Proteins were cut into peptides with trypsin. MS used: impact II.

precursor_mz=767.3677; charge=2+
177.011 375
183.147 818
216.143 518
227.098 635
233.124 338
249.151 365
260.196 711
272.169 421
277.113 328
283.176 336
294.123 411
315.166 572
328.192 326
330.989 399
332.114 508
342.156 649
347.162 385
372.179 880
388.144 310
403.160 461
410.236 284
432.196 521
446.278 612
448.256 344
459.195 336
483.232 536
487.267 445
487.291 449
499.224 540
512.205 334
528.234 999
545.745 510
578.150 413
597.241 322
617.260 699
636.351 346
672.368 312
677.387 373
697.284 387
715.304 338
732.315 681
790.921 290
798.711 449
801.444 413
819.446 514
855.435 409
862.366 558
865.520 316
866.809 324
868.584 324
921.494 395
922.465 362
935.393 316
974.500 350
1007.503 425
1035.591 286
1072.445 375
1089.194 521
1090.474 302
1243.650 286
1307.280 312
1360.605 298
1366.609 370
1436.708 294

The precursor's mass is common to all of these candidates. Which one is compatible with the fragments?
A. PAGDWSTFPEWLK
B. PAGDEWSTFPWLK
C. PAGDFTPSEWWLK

Answer: A

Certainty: secure
Marked peaks: y2+ 260.196, y3+ 446.278, y5+ 672.368, b7-H2O+ 697.284, b7+ 715.304, y6-H2O+ 801.444, y6+ 819.446, b8+ 862.366, y8+ 1007.503, y12+ 1436.708